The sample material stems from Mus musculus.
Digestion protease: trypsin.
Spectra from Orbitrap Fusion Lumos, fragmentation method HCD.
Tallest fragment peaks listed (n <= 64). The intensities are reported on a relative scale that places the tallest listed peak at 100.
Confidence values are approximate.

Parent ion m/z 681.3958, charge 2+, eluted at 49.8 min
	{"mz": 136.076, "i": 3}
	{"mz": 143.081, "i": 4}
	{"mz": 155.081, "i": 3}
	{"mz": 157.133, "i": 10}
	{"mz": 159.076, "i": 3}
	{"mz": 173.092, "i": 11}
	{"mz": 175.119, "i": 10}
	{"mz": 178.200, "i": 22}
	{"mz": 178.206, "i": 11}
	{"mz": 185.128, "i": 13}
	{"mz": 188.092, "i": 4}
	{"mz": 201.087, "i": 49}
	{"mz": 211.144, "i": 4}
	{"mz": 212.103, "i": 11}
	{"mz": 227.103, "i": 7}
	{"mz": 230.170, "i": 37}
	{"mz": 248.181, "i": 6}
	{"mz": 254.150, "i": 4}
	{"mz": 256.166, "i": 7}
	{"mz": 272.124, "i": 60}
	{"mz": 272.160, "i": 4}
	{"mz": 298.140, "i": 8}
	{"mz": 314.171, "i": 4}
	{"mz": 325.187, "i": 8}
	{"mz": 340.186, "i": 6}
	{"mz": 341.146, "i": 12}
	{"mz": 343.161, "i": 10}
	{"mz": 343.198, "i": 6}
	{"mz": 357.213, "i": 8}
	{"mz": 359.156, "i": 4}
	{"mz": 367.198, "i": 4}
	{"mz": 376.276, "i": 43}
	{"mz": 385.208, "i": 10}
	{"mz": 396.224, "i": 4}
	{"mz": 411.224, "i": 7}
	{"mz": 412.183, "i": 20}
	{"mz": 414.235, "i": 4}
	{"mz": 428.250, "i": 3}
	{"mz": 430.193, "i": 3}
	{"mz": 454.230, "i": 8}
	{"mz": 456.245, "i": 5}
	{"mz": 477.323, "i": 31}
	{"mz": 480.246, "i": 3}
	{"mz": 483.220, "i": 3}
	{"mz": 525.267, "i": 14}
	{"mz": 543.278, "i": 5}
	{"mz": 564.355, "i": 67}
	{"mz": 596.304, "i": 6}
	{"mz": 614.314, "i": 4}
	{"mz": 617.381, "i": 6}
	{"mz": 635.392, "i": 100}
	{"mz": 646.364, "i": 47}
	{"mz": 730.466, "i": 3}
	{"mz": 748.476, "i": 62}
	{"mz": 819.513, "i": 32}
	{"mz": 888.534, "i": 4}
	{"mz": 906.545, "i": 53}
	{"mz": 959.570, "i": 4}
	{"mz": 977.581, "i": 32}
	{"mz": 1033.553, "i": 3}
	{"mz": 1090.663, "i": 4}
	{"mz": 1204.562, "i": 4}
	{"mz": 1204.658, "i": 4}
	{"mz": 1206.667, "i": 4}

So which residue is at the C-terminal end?
K, lysine.

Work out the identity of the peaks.
376.276 -> y1 +K(tmt); 477.323 -> y2 +T; 564.355 -> y3 +S; 635.392 -> y4 +A; 748.476 -> y5 +I; 819.513 -> y6 +A; 906.545 -> y7 +S; 977.581 -> y8 +A; 1090.663 -> y9 +L; 201.087 -> b2 +AE; 272.124 -> b3 +A; 385.208 -> b4 +L; 456.245 -> b5 +A; 543.278 -> b6 +S; 614.314 -> b7 +A; 617.381 -> y4-H2O; 730.466 -> y5-H2O; 888.534 -> y7-H2O; 959.570 -> y8-H2O; 367.198 -> b4-H2O; 525.267 -> b6-H2O; 596.304 -> b7-H2O; 173.092 -> a2; 357.213 -> a4; 428.250 -> a5; 157.133 -> int(AL-CO); 159.076 -> int(AS); 185.128 -> int(AL); 254.150 -> int(LAS-H2O); 256.166 -> int(ALA); 272.160 -> int(LAS); 314.171 -> int(EAL); 343.198 -> int(ALAS); 230.170 -> whole tag

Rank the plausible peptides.
AEALASAIASTK(tmt)
Est. probability: 99%

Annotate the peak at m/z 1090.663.
m/z 1090.663 is due to y9, that is, the last 9 residues (LASAIASTK), charge 1+.

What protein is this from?
Armadillo repeat-containing protein 1 (Armc1, Q9D7A8), residues 193 to 204.